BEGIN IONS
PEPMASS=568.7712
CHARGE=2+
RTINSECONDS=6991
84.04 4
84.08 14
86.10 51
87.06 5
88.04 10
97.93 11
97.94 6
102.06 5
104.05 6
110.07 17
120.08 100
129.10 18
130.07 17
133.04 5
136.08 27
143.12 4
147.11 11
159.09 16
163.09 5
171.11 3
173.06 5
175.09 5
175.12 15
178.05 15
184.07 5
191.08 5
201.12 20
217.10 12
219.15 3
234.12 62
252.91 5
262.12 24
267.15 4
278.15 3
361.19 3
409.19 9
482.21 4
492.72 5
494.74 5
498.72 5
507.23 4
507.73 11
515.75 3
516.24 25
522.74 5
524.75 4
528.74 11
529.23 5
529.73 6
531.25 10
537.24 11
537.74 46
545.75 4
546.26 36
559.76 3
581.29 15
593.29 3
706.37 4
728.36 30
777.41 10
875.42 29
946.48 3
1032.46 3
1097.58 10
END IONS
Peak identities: y1 175.12, y3 482.21, y4 581.29, y5 728.36, y6 875.42, b2 262.12, b3 409.19, a1 87.06, a2 234.12, parent-H2O++ 559.76, immonium F 120.08, immonium C(cam) 133.04
Likeliest peptide: NFFFVC(+57.02)FR
Confidence: almost certain, 98%
Alternative assignments: none
Modified residues: carbamidomethylation on C6; Theoretical neutral mass: 1135.5273 Da; Explained intensity: 36%; Order not fixed by the main ion series: N1-F2, C6-F7

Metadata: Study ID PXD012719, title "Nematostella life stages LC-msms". The sample comes from Nematostella vectensis. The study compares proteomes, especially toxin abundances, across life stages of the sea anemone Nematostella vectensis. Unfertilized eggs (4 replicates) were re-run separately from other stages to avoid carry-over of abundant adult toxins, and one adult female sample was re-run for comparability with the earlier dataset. Digestion protease: trypsin. Instrument = Q Exactive; fragmentation = HCD.